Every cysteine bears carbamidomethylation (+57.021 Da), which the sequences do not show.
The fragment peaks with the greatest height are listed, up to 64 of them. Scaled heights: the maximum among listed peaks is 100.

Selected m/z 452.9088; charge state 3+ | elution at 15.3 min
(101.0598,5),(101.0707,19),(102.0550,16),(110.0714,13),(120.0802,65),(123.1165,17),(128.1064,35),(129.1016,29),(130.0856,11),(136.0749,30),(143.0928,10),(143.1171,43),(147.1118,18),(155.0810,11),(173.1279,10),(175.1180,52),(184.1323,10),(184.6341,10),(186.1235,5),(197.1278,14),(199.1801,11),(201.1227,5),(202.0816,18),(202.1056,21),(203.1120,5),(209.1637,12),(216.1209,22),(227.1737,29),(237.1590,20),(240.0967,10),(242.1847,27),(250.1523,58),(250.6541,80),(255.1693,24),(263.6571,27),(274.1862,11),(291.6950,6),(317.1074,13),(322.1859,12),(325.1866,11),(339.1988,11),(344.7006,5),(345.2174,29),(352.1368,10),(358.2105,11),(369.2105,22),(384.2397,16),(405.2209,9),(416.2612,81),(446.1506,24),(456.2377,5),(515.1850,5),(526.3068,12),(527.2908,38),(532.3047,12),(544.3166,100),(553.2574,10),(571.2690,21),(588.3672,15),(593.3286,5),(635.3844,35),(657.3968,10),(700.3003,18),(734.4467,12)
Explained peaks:
544.3166 → y(5)
416.2612 → y(4)
175.1180 → y(1)
527.2908 → y(5)-NH3
128.1064 → a(1)
227.1737 → a(2)
446.1506 → internal-NSDE
255.1693 → b(2)
369.2105 → b(3)
571.2690 → b(5)
237.1590 → b(2)-H2O
101.0707 → imm. Q
102.0550 → imm. E
317.1074 → internal-NSD
274.1862 → y(2)
553.2574 → b(5)-H2O
657.3968 → y(6)
456.2377 → b(4)
Peptide: (ac)-LVNSDEIQAAVR
Assignment confidence: 85%
Mods: acetylation on the N-terminus; Theoretical neutral mass: 1355.7045 Da; Precursor mass error: +0.1 ppm; Matched intensity: 39%; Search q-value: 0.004; Protein match: Large ribosomal subunit protein uL4 (rpl4, Q54Z69); Residues whose order the peaks leave open: L1-V2

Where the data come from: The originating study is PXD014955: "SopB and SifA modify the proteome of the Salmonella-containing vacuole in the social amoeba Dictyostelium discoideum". Species in the dataset: Dictyostelium discoideum and Salmonella enterica subsp. enterica serovar Typhimurium str. 14028S. Peptides were produced with trypsin as the protease. Tandem mass spectra were obtained on Q Exactive by means of HCD fragmentation.